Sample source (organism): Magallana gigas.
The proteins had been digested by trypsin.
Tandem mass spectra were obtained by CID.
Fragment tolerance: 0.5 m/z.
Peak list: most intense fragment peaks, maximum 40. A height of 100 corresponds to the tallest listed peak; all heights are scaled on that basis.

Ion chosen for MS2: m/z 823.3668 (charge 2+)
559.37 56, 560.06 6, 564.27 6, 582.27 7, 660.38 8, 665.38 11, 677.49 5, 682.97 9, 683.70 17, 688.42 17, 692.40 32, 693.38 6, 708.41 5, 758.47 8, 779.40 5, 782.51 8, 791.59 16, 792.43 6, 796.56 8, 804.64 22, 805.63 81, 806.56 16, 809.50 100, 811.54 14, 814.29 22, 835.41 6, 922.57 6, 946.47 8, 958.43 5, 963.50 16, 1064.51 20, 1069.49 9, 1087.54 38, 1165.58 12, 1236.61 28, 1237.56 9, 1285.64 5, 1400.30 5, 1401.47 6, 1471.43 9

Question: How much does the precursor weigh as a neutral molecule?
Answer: Evaluating 2 × (m/z − 1.00728) gives 1644.719 Da.

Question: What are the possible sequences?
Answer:
* VYM(ox)ATTQM(ox)EPTDAR - very strong

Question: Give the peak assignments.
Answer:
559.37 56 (y5), 560.06 6 (?), 564.27 6 (b5-H2O), 582.27 7 (b5), 660.38 8 (?), 665.38 11 (b6-H2O), 677.49 5 (?), 682.97 9 (?), 683.70 17 (?), 688.42 17 (y6), 692.40 32 (y12++), 693.38 6 (?), 708.41 5 (?), 758.47 8 (?), 779.40 5 (?), 782.51 8 (?), 791.59 16 (?), 792.43 6 (?), 796.56 8 (?), 804.64 22 (?), 805.63 81 (?), 806.56 16 (?), 809.50 100 (?), 811.54 14 (b7), 814.29 22 (parent-H2O++), 835.41 6 (y7), 922.57 6 (?), 946.47 8 (y8-NH3), 958.43 5 (b8), 963.50 16 (y8), 1064.51 20 (y9), 1069.49 9 (b9-H2O), 1087.54 38 (b9), 1165.58 12 (y10), 1236.61 28 (y11), 1237.56 9 (y11 isotope), 1285.64 5 (b11), 1400.30 5 (?), 1401.47 6 (?), 1471.43 9 (?)

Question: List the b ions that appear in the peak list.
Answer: b5, b7, b8, b9 and b11.

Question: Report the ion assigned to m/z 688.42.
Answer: m/z: 688.42 | Ion: y6 | Description: the last 6 residues (EPTDAR), charge 1+

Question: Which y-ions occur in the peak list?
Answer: y5, y6, y7, y8, y9, y10, y11 and y12.

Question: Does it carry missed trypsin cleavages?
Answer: None present.